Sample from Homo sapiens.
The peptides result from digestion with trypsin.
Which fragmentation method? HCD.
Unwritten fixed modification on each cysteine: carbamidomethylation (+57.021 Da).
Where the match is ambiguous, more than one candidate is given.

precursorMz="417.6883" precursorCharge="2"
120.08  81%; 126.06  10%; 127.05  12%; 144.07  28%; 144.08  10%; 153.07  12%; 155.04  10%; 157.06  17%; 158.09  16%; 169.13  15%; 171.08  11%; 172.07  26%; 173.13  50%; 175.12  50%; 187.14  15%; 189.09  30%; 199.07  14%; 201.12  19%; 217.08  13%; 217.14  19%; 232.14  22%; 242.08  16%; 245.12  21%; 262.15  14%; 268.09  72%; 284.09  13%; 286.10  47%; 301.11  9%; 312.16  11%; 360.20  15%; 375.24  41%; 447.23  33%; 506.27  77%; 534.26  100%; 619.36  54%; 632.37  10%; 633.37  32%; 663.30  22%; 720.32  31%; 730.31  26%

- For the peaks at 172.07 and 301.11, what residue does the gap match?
  The two peaks differ by 129.04; this matches glutamate (E), residue mass 129.04.

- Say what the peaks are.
  144.08 → a2
155.04 → b2-NH3
158.09 → y1-NH3
172.07 → b2
175.12 → y1
232.14 → y2
284.09 → b3-NH3
301.11 → b3
360.20 → y3
447.23 → y4
534.26 → y5
663.30 → y6
720.32 → y7

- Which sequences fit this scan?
  NGESSQGR (0.99)

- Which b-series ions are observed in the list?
  b2 and b3.

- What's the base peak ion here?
  The signal at m/z 534.26 corresponds to y5, namely the last 5 residues (SSQGR), charge 1+.

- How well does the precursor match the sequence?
  The calculated m/z is 417.6887, so the error is -0.9 ppm.